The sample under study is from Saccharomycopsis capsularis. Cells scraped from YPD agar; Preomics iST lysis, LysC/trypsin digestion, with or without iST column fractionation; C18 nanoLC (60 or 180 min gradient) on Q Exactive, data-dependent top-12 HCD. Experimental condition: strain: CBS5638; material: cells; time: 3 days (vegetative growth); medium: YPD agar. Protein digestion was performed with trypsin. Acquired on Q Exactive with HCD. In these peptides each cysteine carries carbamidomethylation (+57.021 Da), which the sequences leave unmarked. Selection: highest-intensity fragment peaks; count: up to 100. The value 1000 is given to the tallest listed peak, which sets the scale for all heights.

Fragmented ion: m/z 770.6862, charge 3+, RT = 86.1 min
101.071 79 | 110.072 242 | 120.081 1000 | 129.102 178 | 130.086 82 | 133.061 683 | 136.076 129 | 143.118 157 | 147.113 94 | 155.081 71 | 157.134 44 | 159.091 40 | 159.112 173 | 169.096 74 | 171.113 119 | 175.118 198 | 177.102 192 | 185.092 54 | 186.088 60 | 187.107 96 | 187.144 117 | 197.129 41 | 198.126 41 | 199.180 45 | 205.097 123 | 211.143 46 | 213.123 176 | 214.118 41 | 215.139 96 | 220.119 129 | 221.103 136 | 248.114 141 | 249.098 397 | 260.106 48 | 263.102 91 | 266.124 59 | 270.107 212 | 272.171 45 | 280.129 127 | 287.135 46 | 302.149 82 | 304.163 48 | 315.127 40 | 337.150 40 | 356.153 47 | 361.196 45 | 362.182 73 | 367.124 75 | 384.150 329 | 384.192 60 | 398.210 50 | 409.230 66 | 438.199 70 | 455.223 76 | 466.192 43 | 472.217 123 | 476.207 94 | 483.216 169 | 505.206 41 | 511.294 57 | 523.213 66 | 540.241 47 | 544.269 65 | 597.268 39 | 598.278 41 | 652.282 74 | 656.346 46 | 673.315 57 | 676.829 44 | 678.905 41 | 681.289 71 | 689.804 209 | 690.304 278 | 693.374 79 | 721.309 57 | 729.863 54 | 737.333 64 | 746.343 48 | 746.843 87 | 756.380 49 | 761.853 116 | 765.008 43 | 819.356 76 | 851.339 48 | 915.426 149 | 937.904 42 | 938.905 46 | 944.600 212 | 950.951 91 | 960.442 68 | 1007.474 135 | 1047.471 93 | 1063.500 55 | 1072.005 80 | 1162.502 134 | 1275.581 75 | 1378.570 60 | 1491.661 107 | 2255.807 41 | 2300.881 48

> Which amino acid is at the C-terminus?
Asparagine (N)

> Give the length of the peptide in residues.
It has 21 residues.

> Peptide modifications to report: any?
Modifications to report: none.

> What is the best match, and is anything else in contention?
SVEMHHETLEQGLPGDNVGFN, 99%

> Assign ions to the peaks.
101.071 = Imm-Q; 110.072 = Imm-H; 120.081 = Imm-F; 133.061 = y1; 159.112 = a2; 169.096 = b2-H2O; 187.107 = b2; 263.102 = y2-NH3; 270.107 = int PGD; 280.129 = y2; 304.163 = int VGF; 315.127 = int EQG; 337.150 = y3; 384.150 = int PGDN; 476.207 = b8(2+); 483.216 = int PGDNV; 540.241 = int PGDNVG; 597.268 = b10(2+); 652.282 = b11-H2O(2+); 681.289 = b12-NH3(2+); 689.804 = b12(2+); 690.304 = b12(2+)+i; 721.309 = b6; 737.333 = b13-H2O(2+); 746.343 = b13(2+); 765.008 = precursor-NH3(3+); 819.356 = y8; 915.426 = y9-NH3; 937.904 = b17(2+); 1491.661 = b13

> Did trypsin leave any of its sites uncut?
Missed sites: 0.

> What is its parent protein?
Translation elongation factor 1-alpha (A9QGY8), residues 190 to 210; it is shared, with other genes numbering 1.

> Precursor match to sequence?
With a calculated m/z of 770.6867, the error comes to -0.6 ppm.

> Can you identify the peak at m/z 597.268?
The m/z 597.268 peak is b10(2+), meaning the first 10 residues (SVEMHHETLE), charge 2+.